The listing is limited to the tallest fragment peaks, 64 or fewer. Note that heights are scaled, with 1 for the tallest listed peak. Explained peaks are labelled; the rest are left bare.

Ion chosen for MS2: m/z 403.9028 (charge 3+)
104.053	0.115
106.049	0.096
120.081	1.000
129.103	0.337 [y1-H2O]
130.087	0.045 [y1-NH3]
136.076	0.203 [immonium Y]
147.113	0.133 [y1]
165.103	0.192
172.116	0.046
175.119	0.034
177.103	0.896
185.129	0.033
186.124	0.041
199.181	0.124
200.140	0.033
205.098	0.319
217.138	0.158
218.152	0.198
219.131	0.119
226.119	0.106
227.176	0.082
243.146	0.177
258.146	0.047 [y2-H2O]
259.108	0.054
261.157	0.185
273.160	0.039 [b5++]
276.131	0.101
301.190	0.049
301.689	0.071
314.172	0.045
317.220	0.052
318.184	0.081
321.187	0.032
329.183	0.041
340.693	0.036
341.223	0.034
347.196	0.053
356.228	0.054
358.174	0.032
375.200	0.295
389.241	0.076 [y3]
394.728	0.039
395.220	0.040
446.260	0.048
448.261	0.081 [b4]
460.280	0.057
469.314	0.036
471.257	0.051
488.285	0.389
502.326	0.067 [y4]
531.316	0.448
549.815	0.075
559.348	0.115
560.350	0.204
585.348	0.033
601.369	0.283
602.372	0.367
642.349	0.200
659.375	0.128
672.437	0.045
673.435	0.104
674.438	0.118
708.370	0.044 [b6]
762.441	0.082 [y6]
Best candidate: YGKVPYIIEK
Assignment confidence: 90%
Modifications: none; Elemental formula: C59H92N12O15; Calculated monoisotopic mass: 1208.6805 Da; Precursor mass error: +5.0 ppm; Intensity explained: 13%; Cleavages seen: 5 of 9; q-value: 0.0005; Protein match: Carboxymuconolactone decarboxylase:Alkylhydroperoxidase AhpD core domain (cmd, Q6LZR3); Position in protein: 23-32; Species: Methanococcus maripaludis

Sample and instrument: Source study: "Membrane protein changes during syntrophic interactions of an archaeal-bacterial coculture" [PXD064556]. The study covers Nitratidesulfovibrio vulgaris str. Hildenborough and Methanococcus maripaludis S2. Sample details: material: whole cells; medium: CCMA medium, anaerobic, 37 °C; time: stationary phase. The enzyme used for digestion was trypsin. The instrument was Orbitrap Exploris 480, and the fragmentation method was HCD.